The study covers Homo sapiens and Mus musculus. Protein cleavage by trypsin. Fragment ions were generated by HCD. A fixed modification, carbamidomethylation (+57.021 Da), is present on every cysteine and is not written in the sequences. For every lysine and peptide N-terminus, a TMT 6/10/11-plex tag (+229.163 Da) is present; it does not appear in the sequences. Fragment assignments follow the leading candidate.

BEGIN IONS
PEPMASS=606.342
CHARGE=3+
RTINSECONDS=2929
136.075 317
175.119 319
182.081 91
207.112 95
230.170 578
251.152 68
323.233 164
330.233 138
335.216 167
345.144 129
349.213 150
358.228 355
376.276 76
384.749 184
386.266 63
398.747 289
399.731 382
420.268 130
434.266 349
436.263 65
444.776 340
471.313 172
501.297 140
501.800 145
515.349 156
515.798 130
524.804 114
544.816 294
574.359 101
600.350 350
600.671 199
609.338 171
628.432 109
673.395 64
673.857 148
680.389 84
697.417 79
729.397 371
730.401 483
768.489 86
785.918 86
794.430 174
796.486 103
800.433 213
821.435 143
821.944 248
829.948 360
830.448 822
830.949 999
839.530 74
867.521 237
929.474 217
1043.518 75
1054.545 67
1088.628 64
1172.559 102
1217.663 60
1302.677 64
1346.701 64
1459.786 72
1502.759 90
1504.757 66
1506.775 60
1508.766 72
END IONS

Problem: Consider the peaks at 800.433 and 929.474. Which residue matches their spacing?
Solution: The residue matching the gap of 129.041 is glutamate (E), residue mass 129.043.

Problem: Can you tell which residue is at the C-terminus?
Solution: R = arginine.

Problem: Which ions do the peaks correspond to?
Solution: 175.119: y1+ | 323.233: y3++ | 444.776: y5++ | 1088.628: y7+ | 544.816: y7++ | 1217.663: y8+ | 609.338: y8++ | 1346.701: y9+ | 673.857: y9++ | 1459.786: y10+ | 730.401: y10++ | 358.228: b1+ | 471.313: b2+ | 600.350: b3+ | 729.397: b4+ | 800.433: b5+ | 929.474: b6+ | 1043.518: b7+ | 1172.559: b8+ | 515.349: y2-NH3+ | 628.432: y3-NH3+ | 436.263: y5-NH3++ | 330.233: a1+ | 600.671: parent-NH3+++ | 230.170: cleaved tag

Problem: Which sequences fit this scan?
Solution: QLEEAENELKR
Estimated probability: 0.99
Close rivals: none in contention

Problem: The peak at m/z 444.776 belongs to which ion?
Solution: Assignment for m/z 444.776: y5++, i.e. the last 5 residues (NELKR), charge 2+.

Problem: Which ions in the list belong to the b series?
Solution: b1, b2, b3, b4, b5, b6, b7 and b8.

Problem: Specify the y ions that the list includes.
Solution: y1, y3, y5, y7, y8, y9 and y10.

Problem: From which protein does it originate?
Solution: Laminin subunit gamma-1 (Lamc1, P02468, Mus musculus), residues 1465 to 1475.